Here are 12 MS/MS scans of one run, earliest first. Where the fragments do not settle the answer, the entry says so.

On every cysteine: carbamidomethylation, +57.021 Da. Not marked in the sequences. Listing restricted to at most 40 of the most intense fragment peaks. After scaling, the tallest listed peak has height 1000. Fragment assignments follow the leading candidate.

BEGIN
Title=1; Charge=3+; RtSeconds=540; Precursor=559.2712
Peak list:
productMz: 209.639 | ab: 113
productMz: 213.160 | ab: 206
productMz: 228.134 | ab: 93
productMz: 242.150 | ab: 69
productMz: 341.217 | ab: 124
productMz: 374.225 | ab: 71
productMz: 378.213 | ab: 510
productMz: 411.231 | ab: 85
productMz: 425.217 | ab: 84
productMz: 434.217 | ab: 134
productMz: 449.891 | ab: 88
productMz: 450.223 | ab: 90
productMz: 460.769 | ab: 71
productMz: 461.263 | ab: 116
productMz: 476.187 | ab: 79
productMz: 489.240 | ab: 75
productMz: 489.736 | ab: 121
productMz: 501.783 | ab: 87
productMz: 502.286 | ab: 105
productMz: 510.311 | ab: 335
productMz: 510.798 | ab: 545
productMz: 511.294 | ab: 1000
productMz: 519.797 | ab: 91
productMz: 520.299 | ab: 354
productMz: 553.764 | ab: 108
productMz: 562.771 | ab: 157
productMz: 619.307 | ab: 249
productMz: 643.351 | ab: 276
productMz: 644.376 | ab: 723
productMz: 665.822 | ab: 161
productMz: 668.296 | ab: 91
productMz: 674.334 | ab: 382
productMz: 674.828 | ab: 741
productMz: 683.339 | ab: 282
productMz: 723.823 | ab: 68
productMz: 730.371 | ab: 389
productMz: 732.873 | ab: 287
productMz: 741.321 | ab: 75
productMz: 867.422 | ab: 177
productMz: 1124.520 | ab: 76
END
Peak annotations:
- 213.160: b2
- 341.217: b3
- 434.217: y8-H3PO4 2+
- 562.771: y10-H3PO4 2+
- 619.307: y11-H3PO4 2+
- 668.296: y11 2+
- 683.339: y12-H3PO4 2+
- 723.823: y12-NH3 2+
- 730.371: y7-H3PO4
- 732.873: y13-H3PO4 2+
- 741.321: y6
- 867.422: y8-H3PO4
- 1124.520: y10-H3PO4
Sequences that fit:
1) IVQIEQHSGAS[+79.9663]QHR[+6.0201] - 0.85
2) IVQIEQHS[+79.9663]GASQHR[+6.0201] - 0.10
Positional isomers that this scan does not fully resolve.
Theoretical neutral mass: 1674.7935 Da | Precursor mass error: -1.0 ppm | Protein's organism: Homo sapiens | Stretches of unproven order: I1-V2, I4-S8, G9-R14

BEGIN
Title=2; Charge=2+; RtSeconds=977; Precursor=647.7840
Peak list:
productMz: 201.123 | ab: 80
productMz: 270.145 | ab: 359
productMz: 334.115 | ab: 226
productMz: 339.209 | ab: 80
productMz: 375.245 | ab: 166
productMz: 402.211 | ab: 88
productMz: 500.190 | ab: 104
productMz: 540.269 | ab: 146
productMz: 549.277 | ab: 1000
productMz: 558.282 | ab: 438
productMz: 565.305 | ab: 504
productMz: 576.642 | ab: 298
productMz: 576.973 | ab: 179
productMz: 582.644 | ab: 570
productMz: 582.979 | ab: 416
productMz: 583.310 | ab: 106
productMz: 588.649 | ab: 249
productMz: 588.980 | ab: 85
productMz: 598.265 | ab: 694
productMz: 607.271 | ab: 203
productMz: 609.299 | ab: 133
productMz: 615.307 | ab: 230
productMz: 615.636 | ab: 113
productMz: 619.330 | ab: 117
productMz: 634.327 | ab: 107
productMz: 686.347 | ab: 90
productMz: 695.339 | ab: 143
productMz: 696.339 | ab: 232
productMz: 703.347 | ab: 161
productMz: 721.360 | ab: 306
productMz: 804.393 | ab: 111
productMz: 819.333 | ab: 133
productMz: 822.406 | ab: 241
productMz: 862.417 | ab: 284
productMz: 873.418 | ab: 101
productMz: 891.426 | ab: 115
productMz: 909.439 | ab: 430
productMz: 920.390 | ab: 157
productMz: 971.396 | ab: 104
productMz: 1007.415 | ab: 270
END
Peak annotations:
- 270.145: b3-H2O
- 339.209: y3
- 565.305: y5
- 634.327: y6-H3PO4
- 721.360: y7-H3PO4
- 819.333: y7
- 822.406: y8-H3PO4
- 909.439: y9-H3PO4
- 920.390: y8
- 1007.415: y9
Sequences that fit:
1) SSLSTSS[+79.9663]PESAR[+6.0201] - 0.90
2) SSLSTS[+79.9663]SPESAR[+6.0201] - 0.05
Positional isomers that this scan does not fully resolve.
Theoretical neutral mass: 1293.5545 Da | Precursor mass error: -0.8 ppm | Protein's organism: Homo sapiens | Stretches of unproven order: S1-L3, S6-S7, P8-E9, S10-R12

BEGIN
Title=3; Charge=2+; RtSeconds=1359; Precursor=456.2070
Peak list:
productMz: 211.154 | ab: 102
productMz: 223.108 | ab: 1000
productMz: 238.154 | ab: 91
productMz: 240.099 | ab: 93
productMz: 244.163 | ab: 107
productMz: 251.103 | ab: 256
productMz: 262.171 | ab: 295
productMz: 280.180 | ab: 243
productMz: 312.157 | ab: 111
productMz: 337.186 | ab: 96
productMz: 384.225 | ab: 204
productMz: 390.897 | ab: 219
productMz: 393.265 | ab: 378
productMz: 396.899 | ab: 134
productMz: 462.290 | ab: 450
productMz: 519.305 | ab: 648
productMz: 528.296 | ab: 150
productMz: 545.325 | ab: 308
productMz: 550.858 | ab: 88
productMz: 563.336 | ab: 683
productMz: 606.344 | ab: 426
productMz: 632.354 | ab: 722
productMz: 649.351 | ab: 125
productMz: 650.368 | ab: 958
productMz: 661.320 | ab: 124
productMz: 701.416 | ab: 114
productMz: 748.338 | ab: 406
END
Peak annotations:
- 223.108: a2
- 251.103: b2
- 262.171: y2-H2O
- 280.180: y2
- 393.265: y3
- 462.290: y4-H3PO4
- 563.336: y5-H3PO4
- 650.368: y6-H3PO4
- 661.320: y5
- 748.338: y6
Sequences that fit:
1) YSTS[+79.9663]LEK[+4.0251] - 0.90
2) YST[+79.9663]SLEK[+4.0251] - 0.10
Positional isomers that this scan does not fully resolve.
Theoretical neutral mass: 910.3987 Da | Precursor mass error: +0.8 ppm | Protein's organism: Homo sapiens | Stretches of unproven order: T3-S4, E6-K7

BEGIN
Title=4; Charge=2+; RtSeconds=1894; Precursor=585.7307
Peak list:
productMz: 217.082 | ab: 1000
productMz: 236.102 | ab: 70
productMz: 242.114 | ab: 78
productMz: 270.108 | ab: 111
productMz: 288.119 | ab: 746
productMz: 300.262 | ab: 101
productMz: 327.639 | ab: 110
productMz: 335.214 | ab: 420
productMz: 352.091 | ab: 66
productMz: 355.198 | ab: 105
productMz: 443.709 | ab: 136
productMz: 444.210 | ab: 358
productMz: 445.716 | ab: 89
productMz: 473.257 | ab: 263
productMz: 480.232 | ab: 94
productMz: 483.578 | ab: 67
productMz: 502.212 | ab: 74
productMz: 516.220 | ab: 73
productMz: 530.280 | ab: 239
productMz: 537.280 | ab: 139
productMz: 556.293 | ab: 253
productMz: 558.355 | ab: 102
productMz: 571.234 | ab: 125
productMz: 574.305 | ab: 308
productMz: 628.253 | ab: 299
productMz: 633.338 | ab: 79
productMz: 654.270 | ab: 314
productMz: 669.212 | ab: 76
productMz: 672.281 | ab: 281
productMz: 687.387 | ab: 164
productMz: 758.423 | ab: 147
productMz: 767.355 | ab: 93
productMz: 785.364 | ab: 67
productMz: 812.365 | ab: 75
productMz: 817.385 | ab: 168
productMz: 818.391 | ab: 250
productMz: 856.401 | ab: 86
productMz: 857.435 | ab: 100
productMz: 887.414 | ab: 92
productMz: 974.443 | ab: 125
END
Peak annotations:
- 217.082: b2
- 270.108: b3-H2O
- 288.119: b3
- 335.214: y3
- 502.212: y4
- 571.234: y5-H3PO4
- 669.212: y5
- 672.281: y6-H3PO4
- 785.364: y7-H3PO4
- 856.401: y8-H3PO4
Sequences that fit:
1) TDALTS[+79.9663]S[+79.9663]PGR[+6.0201] - 0.99
Theoretical neutral mass: 1169.4462 Da | Precursor mass error: +0.5 ppm | Protein's organism: Homo sapiens | Stretches of unproven order: T1-D2, L4-T5, P8-R10

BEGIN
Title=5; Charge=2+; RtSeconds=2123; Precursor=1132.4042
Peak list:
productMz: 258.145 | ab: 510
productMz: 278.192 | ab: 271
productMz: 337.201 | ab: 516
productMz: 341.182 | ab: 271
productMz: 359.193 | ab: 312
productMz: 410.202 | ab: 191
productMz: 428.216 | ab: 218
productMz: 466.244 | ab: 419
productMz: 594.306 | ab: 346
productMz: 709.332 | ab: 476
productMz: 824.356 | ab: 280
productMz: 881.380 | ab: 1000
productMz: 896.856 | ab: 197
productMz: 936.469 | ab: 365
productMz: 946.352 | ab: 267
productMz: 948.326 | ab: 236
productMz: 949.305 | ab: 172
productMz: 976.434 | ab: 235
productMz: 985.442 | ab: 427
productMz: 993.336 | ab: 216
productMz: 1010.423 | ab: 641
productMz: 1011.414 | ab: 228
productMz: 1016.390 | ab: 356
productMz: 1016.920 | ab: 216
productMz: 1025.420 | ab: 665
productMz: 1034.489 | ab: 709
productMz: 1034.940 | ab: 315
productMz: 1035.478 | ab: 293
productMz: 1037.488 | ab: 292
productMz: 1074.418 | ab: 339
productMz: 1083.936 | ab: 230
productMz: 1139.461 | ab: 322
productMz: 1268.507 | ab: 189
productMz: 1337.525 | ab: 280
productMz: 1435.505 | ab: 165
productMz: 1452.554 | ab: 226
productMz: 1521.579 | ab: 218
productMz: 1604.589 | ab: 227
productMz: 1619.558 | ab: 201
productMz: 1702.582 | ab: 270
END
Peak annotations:
- 258.145: b3
- 337.201: y3
- 341.182: b4-H2O
- 359.193: b4
- 428.216: b5-H2O
- 466.244: y4
- 594.306: y5
- 709.332: y6
- 824.356: y7
- 881.380: y8
- 1010.423: y9
- 1139.461: y10
- 1268.507: y11
- 1337.525: y12-H3PO4
- 1435.505: y12
- 1452.554: y13-H3PO4
- 1619.558: y14-H3PO4
Sequences that fit:
1) TGVTSTS[+79.9663]DS[+79.9663]EEEGDDQEGEK[+4.0251] - 0.65
2) TGVTS[+79.9663]TSDS[+79.9663]EEEGDDQEGEK[+4.0251] - 0.25
3) TGVTST[+79.9663]SDS[+79.9663]EEEGDDQEGEK[+4.0251] - 0.05
Positional isomers that this scan does not fully resolve.
Protein's organism: Homo sapiens

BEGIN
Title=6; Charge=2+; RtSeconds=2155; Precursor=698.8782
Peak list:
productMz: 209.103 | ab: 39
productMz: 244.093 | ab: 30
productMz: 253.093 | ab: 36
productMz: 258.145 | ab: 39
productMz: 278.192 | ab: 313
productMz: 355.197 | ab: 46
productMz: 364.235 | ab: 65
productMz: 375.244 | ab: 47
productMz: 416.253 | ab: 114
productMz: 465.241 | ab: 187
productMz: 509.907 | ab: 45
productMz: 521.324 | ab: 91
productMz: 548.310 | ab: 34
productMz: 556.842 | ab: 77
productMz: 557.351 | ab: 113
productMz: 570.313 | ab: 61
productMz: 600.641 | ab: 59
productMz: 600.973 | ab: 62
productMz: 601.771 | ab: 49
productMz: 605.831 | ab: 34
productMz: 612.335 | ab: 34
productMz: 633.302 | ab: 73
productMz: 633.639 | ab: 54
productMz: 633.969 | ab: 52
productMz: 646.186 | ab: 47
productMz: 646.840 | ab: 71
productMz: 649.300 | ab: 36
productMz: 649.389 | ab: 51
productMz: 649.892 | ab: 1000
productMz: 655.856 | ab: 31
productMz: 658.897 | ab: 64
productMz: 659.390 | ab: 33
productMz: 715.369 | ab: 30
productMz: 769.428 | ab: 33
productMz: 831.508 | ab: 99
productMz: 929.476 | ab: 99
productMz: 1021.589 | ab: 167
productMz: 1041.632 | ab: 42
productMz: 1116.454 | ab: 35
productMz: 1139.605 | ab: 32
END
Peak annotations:
- 258.145: b3
- 278.192: y2
- 355.197: b4
- 416.253: y7-H3PO4 2+
- 465.241: y7 2+
- 521.324: y9-H3PO4 2+
- 556.842: y10-H3PO4 2+
- 570.313: y9 2+
- 605.831: y10 2+
- 649.892: precursor-H3PO4 2+
- 929.476: y7
- 1021.589: b10-H3PO4
- 1041.632: y9-H3PO4
- 1139.605: y9
Sequences that fit:
1) SVAPLPPQR[+6.0201]S[+79.9663]PR[+6.0201] - 0.75

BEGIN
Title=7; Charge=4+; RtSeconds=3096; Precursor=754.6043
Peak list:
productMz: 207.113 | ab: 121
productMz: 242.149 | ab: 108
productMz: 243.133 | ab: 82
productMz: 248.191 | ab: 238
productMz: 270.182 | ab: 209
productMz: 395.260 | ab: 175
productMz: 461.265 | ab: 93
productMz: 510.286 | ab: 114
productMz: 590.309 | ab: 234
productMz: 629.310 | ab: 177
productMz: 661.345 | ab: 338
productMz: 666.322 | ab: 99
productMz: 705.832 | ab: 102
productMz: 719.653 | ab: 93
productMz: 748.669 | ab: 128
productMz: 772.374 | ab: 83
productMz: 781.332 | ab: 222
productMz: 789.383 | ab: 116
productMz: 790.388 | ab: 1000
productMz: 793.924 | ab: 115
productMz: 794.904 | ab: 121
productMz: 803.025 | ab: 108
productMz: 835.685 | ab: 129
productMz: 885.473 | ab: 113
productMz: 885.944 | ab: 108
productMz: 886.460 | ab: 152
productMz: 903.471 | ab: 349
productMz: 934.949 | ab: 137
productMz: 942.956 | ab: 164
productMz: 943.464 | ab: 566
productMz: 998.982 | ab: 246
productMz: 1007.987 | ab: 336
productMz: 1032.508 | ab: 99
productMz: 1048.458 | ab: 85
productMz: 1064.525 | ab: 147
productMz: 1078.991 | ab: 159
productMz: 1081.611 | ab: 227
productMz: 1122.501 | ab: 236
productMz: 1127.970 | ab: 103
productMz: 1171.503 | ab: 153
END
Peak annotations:
- 243.133: int EL
- 248.191: y2
- 395.260: y3
- 461.265: b5
- 510.286: y4
- 590.309: b6
- 661.345: b7
- 772.374: b8-H2O
- 790.388: b8
- 793.924: y13 2+
- 885.944: y15-H3PO4 2+
- 903.471: b9
- 943.464: y16-H3PO4 2+
- 1007.987: y17-H3PO4 2+
- 1032.508: b10
- 1048.458: y17-NH3 2+
- 1064.525: y18-H3PO4 2+
- 1081.611: y9
Sequences that fit:
1) K[+4.0251]GAAEEAELEDS[+79.9663]DDEEK[+4.0251]PVK[+4.0251]QDDFPK[+4.0251] - 0.90
Theoretical neutral mass: 3014.3973 Da | Precursor mass error: -3.0 ppm | Protein's organism: Homo sapiens | Stretches of unproven order: K1-E5, D11-D13, D14-K17, P18-D22, P25-K26

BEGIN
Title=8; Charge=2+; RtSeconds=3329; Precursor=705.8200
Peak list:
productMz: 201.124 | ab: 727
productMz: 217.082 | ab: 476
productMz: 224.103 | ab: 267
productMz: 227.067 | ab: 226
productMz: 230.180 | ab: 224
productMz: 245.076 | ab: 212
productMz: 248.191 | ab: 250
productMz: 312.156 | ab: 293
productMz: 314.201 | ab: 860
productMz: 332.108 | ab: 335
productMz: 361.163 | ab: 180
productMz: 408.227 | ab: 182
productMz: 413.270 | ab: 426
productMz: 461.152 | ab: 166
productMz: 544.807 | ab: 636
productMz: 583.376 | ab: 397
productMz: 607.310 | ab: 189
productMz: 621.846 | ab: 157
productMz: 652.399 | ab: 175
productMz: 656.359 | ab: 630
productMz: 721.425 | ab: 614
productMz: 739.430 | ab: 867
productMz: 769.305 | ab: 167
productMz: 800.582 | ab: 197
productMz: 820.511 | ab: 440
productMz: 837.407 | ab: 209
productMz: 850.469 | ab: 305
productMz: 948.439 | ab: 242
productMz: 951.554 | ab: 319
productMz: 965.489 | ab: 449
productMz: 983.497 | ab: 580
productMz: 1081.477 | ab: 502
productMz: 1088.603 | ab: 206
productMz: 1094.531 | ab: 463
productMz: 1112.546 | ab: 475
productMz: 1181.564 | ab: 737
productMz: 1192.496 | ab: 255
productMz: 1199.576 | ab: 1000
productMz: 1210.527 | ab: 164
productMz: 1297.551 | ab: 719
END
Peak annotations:
- 201.124: b2
- 217.082: int SE
- 227.067: int ED-H2O
- 245.076: int ED
- 312.156: b3-H2O
- 314.201: y2
- 332.108: int SED
- 413.270: y3
- 461.152: int SEDE
- 583.376: y5
- 652.399: y6-H3PO4
- 739.430: y7-H3PO4
- 837.407: y7
- 948.439: y8-H2O
- 983.497: y9-H3PO4
- 1081.477: y9
- 1112.546: y10-H3PO4
- 1199.576: y11-H3PO4
- 1210.527: y10
- 1297.551: y11
Sequences that fit:
1) ISEDESS[+79.9663]GLVYK[+4.0251] - 0.80
2) ISEDES[+79.9663]SGLVYK[+4.0251] - 0.15
Positional isomers that this scan does not fully resolve.
Protein's organism: Homo sapiens

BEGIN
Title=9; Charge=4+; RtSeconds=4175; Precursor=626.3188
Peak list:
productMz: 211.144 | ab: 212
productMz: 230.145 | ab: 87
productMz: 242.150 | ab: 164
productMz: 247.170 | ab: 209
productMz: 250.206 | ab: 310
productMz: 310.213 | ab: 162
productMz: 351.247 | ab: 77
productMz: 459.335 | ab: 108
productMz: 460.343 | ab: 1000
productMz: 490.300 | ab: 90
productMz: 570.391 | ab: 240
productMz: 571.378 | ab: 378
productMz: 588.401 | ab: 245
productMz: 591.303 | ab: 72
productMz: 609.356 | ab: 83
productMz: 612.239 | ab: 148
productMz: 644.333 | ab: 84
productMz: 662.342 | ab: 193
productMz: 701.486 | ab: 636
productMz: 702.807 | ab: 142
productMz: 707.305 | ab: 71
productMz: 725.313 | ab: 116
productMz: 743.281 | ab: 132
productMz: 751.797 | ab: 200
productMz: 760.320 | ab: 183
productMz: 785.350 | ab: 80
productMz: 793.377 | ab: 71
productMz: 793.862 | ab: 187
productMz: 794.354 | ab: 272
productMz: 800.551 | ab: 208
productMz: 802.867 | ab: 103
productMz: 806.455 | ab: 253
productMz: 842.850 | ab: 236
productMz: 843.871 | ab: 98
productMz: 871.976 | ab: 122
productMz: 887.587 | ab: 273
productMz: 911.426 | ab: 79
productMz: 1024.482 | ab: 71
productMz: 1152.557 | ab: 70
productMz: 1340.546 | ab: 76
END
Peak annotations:
- 211.144: int PI
- 230.145: b2-NH3
- 242.150: int IQ
- 247.170: b2
- 250.206: y2
- 310.213: int PIV
- 351.247: y6 2+
- 460.343: y4
- 571.378: y5-NH3
- 588.401: y5
- 591.303: b6-H3PO4
- 662.342: b7-H3PO4
- 701.486: y6
- 702.807: b14-H3PO4 2+
- 751.797: b14 2+
- 760.320: b7
- 793.377: b8-H3PO4
- 800.551: y7
- 802.867: b16-H3PO4 2+
- 806.455: y15 2+
- 842.850: b16-H2O 2+
- 871.976: y16 2+
- 887.587: y8
Sequences that fit:
1) NK[+4.0251]S[+79.9663]TSSAMSGSHQDLSVIQPIVK[+4.0251] - 0.40
2) NK[+4.0251]STS[+79.9663]SAMSGSHQDLSVIQPIVK[+4.0251] - 0.30
3) NK[+4.0251]ST[+79.9663]SSAMSGSHQDLSVIQPIVK[+4.0251] - 0.20
4) NK[+4.0251]STSS[+79.9663]AMSGSHQDLSVIQPIVK[+4.0251] - 0.10
Positional isomers that this scan does not fully resolve.
Protein's organism: Homo sapiens

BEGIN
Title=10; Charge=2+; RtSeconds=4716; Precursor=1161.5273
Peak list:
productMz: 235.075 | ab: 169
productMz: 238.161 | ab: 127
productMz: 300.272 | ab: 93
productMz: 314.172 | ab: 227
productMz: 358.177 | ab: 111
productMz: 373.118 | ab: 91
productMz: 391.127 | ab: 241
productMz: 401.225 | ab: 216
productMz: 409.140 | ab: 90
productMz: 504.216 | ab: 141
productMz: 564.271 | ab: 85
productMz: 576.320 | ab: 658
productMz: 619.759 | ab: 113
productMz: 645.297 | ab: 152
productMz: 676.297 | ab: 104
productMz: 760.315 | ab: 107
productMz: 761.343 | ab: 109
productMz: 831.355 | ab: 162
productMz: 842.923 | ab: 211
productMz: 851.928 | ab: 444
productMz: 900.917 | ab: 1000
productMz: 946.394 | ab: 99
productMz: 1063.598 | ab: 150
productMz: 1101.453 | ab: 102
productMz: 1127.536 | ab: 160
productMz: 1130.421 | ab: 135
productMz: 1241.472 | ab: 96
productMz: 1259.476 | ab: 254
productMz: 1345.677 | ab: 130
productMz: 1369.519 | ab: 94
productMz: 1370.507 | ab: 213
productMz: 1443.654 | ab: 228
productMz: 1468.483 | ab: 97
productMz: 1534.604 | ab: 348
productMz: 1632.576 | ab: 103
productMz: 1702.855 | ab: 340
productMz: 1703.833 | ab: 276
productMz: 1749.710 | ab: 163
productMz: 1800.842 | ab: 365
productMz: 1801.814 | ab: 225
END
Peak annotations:
- 235.075: b2
- 238.161: y2
- 358.177: int PPY
- 391.127: b4-H2O
- 409.140: b4
- 504.216: b5-H2O
- 576.320: y6
- 851.928: y18-H3PO4 2+
- 900.917: y18 2+
- 1345.677: y15-H3PO4
- 1443.654: y15
- 1702.855: y18-H3PO4
- 1800.842: y18
Sequences that fit:
1) SM[+15.9949]SSIPPYPASSLASSS[+79.9663]PPGSGR[+6.0201] - 0.40
2) SM[+15.9949]SSIPPYPASSLAS[+79.9663]SSPPGSGR[+6.0201] - 0.30
3) SM[+15.9949]SSIPPYPASSLASS[+79.9663]SPPGSGR[+6.0201] - 0.10
4) SM[+15.9949]SSIPPYPASS[+79.9663]LASSSPPGSGR[+6.0201] - 0.05
Positional isomers that this scan does not fully resolve.
Protein's organism: Homo sapiens

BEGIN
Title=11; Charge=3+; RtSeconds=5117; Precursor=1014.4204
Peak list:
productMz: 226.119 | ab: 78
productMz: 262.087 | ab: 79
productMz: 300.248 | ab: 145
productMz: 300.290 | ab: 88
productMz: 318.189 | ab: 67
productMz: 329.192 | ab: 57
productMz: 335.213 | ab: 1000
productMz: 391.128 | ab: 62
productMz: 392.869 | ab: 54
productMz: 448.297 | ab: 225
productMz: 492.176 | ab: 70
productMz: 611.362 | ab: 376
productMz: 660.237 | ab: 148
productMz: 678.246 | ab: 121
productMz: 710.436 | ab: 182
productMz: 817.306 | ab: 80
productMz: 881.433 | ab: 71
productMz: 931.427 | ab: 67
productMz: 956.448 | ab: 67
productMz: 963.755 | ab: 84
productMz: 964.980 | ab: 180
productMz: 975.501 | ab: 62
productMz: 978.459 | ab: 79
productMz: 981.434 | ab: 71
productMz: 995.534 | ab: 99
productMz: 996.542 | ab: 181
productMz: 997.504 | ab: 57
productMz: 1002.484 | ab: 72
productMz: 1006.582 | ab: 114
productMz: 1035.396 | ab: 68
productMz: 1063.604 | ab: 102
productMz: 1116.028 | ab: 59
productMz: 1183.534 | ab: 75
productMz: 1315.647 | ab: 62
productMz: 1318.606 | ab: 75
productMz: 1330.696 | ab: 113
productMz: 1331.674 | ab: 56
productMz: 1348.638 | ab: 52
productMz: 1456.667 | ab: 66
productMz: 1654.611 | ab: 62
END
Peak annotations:
- 226.119: int GPA
- 262.087: b2
- 318.189: y3-NH3
- 335.213: y3
- 391.128: b3
- 448.297: y4
- 492.176: b4
- 611.362: y5
- 660.237: b6-H2O
- 678.246: b6
- 710.436: y6
- 1006.582: y9
- 1035.396: b9
- 1063.604: y10
Sequences that fit:
1) TCETGEPMEAESGDTSS[+79.9663]EGPAQVYLPGR[+6.0201] - 0.30
2) TCETGEPMEAESGDTS[+79.9663]SEGPAQVYLPGR[+6.0201] - 0.30
3) TCETGEPMEAES[+79.9663]GDTSSEGPAQVYLPGR[+6.0201] - 0.15
4) TCETGEPMEAESGDT[+79.9663]SSEGPAQVYLPGR[+6.0201] - 0.10
Positional isomers that this scan does not fully resolve.
Protein's organism: Homo sapiens

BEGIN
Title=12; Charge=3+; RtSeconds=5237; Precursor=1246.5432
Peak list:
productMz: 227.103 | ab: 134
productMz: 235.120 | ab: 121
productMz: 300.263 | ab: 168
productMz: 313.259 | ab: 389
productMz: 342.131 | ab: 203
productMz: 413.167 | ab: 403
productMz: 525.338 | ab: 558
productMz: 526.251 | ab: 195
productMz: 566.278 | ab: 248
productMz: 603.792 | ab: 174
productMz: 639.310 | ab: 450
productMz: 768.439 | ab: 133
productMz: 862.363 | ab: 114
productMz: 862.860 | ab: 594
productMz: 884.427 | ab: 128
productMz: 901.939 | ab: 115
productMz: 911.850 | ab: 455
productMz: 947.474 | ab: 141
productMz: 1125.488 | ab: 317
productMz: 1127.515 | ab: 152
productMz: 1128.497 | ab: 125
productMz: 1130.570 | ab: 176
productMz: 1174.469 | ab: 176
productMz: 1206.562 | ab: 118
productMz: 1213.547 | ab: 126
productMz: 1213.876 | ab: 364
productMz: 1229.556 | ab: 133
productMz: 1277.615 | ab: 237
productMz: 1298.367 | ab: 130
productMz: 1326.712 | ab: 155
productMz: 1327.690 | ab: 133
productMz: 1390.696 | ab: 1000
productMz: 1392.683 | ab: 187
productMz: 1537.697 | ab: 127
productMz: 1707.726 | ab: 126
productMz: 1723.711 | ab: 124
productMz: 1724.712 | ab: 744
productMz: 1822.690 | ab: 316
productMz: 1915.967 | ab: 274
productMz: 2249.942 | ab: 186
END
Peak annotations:
- 227.103: int PE
- 235.120: int PH
- 313.259: y2
- 342.131: int PED
- 413.167: int PEDA
- 525.338: y4
- 526.251: int PEDAI
- 566.278: b5
- 603.792: b11 2+
- 639.310: b12 2+
- 862.860: y15-H3PO4 2+
- 884.427: y7
- 901.939: b17 2+
- 911.850: y15 2+
- 947.474: b9
- 1125.488: y20-H3PO4 2+
- 1127.515: b21-NH3 2+
- 1128.497: y9
- 1174.469: y20 2+
- 1206.562: b11
- 1213.876: precursor-H3PO4 3+
- 1277.615: b12
- 1390.696: b13
- 1537.697: y28-H3PO4 2+
- 1724.712: y15-H3PO4
- 1822.690: y15
- 2249.942: y20-H3PO4
Sequences that fit:
1) M[+15.9949]LPHAPGVQMQAIPEDAIPEES[+79.9663]GDEDEDDPDK[+4.0251]R[+6.0201] - 0.90
Theoretical neutral mass: 3736.6155 Da | Precursor mass error: -2.1 ppm | Protein's organism: Homo sapiens | Stretches of unproven order: M1-A5, P6-Q9, M10-Q11, P14-A17, P19-D24, E25-D26, E27-D29, P30-D31, K32-R33

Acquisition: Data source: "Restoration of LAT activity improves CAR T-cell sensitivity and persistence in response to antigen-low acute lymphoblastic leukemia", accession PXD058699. The sample material stems from Homo sapiens. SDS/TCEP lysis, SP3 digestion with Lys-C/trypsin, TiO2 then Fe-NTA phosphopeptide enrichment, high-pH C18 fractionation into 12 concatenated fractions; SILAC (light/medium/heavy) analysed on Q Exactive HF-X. The sample: strain: Jurkat (CD22BBz CAR clone) co-incubated with NALM6; material: cells; time: 15 min co-incubation; extract: phosphopeptides (TiO2 and Fe-NTA enrichment); fraction: high pH fraction 5. Digest: trypsin. How were the spectra acquired? On Q Exactive HF-X, using HCD.